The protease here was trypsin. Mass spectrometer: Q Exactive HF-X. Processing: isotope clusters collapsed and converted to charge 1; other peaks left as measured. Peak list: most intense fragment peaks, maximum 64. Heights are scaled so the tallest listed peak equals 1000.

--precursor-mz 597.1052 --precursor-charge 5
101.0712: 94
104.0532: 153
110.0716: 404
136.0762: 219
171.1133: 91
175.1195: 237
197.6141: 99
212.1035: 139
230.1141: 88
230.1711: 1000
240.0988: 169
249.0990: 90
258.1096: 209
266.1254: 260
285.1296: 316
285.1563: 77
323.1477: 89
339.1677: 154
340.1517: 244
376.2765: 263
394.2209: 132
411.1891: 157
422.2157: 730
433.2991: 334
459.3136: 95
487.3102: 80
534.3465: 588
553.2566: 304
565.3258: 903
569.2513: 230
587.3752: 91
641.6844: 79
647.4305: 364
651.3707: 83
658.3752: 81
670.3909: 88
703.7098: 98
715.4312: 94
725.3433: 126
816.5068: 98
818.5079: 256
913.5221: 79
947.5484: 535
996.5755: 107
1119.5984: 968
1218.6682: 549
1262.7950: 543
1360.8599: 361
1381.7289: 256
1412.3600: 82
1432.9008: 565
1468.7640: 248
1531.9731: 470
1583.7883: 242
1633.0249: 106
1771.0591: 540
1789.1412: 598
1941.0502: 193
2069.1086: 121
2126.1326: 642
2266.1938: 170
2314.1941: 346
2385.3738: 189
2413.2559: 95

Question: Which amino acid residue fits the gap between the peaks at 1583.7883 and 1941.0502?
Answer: The separation is 357.2619, consistent with lysine (K) with a TMT 6/10/11-plex tag at residue mass 357.2579.

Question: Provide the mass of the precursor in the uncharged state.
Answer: Neutral mass: 2980.490 Da; formula: (m/z − 1.00728) × 5.

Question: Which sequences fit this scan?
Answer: {"HQGVM[Oxidation]VGMGQK[TMT6plex]DSYVGDEAQSK[TMT6plex]R": "99%"}

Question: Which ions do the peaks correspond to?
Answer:
ion	m/z
y1 +R	175.12
y5	818.51
y6 +E	947.55
y8 +GD	1119.60
y9 +V	1218.67
y10 +Y	1381.73
y11 +S	1468.76
y12 +D	1583.79
y13 +K[TMT6plex]	1941.05
y14 +Q	2069.11
y15 +G	2126.13
y17 +GM	2314.19
y18 +V	2413.26
b2 +HQ	266.13
b3 +G	323.15
b4 +V	422.22
b5 +M[Oxidation]	569.25
b5++	285.13
b7 +VG	725.34
b2-NH3	249.10
a4	394.22
internal-QGV	285.16
internal-GQK[TMT6plex]D	658.38
Imm-Q	101.07
Imm-M	104.05
Imm-H	110.07
Imm-Y	136.08
cleaved tag	230.17

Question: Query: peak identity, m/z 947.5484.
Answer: The peak at m/z 947.5484 comes from y6, that is, the last 6 residues (EAQSKR), charge 1+.

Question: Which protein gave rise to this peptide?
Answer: Actin, cytoplasmic 2 (ACTG1, P63261), residues 40 to 62; it is shared, with other genes numbering 5.

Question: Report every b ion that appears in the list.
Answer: b2, b3, b4, b5 and b7.

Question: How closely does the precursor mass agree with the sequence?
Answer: Since the calculated m/z is 597.1053, the error works out to -0.2 ppm.